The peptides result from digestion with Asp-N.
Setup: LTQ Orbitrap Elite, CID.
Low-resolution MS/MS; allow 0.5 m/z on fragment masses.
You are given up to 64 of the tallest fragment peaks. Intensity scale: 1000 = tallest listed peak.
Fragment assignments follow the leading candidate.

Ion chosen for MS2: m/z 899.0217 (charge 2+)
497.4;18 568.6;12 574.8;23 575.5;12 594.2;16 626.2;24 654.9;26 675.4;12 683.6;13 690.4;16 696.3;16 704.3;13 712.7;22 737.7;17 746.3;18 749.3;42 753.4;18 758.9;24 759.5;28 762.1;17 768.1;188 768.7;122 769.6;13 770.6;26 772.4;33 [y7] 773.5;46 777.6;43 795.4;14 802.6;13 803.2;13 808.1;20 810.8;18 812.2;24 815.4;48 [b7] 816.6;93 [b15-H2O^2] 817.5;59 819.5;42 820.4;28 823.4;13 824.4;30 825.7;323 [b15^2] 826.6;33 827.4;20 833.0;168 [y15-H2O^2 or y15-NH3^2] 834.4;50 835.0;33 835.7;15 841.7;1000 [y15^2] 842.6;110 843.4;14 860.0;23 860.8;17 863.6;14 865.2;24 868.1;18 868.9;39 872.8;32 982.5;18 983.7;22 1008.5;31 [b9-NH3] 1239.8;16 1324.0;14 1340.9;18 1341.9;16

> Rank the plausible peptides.
DGKRTTRPIPKSIAKE [99%]

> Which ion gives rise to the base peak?
m/z 841.7: y15^2, the last 15 residues (GKRTTRPIPKSIAKE), charge 2+.

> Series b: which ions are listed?
b7 and b15.